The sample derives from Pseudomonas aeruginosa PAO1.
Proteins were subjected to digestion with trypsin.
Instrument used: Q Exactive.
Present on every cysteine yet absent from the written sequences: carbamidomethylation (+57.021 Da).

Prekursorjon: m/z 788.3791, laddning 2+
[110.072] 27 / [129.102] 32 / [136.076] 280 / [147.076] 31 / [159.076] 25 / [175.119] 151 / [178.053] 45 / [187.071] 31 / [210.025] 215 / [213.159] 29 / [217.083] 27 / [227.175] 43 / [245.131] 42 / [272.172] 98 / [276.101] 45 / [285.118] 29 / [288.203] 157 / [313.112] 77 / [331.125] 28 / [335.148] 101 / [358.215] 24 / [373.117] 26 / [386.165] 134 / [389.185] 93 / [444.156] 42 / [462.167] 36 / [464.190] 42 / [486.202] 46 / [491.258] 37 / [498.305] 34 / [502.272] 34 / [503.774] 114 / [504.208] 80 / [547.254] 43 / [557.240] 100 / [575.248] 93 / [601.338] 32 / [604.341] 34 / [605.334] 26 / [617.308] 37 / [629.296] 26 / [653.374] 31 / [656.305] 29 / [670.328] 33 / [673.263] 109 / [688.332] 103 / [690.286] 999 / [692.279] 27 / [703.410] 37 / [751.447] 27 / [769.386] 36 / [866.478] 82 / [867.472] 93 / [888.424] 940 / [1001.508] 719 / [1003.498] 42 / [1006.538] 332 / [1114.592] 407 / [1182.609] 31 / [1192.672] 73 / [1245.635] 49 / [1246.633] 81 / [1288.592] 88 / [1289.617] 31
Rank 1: ADGSMLLVVPEECR
Estimated probability: 99%
Modifications: only the fixed ones | Calculated monoisotopic mass: 1574.7433 Da | Precursor mass error: +0.2 ppm | Matched intensity: 63% | Bonds covered: 9 of 13 | Protein match: N-succinylarginine dihydrolase (astB, O50175) | Position in protein: 319-332 | Protein's organism: Pseudomonas aeruginosa | Neutral mass: 1574.744 Da | Order not fixed by the main ion series: A1-D2, G3-S4, P10-E11
Labelled peaks:
175.119,y(1)
335.148,y(2)
464.190,y(3)
690.286,y(5)
888.424,y(7)
1001.508,y(8)
1114.592,y(9)
1245.635,y(10)
187.071,b(2)
331.125,b(4)
462.167,b(5)
575.248,b(6)
688.332,b(7)
673.263,y(5)-NH3
313.112,b(4)-H2O
444.156,b(5)-H2O
557.240,b(6)-H2O
670.328,b(7)-H2O
769.386,b(8)-H2O
159.076,a(2)
547.254,a(6)
213.159,int. LV
227.175,int. LL
245.131,int. ML
276.101,int. GSM
358.215,int. MLL
389.185,int. GSML
Probably mixed in: VRIEPGVQSNTSEVYVLSQTR (3+, m/z 788.08): y(4) 491.258, b(4) 498.305, y(5) 604.341, y(6) 703.410, b(7) 751.447, y(7) 866.478